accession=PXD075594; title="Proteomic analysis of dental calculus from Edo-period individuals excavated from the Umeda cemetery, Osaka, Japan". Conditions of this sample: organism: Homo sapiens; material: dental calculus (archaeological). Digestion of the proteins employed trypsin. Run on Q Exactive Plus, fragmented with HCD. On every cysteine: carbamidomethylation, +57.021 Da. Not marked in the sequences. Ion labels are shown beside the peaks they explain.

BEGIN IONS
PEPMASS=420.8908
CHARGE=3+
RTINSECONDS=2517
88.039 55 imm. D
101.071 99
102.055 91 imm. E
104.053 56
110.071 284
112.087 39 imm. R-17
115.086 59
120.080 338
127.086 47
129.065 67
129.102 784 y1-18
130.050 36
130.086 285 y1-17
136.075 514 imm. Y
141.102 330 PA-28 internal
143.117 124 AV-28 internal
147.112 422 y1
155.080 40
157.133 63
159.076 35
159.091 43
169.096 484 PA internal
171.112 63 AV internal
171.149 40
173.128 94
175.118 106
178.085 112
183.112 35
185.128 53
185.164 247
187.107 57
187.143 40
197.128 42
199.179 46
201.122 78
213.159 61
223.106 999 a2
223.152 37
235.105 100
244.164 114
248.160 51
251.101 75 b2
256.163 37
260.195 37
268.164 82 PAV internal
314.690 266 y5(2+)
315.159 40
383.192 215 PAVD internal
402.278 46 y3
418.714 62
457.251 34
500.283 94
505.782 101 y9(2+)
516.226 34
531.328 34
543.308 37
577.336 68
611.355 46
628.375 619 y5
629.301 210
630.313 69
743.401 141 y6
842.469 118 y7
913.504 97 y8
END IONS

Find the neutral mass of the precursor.
In daltons, 1259.651, from (m/z − 1.00728) × 3.

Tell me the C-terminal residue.
K, lysine.

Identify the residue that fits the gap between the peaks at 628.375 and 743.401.
Measured gap 115.026 versus residue mass 115.027: a match to aspartate (D).

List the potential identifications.
SYPAVDPERVK
Reliability: confident

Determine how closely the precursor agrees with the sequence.
The calculated m/z comes out at 420.8909, for an error of -0.3 ppm.

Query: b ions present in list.
b2.

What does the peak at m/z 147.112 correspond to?
The annotation at m/z 147.112 is y1, which stands for the last residue (K), charge 1+.

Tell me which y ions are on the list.
y1, y3, y5, y6, y7, y8 and y9.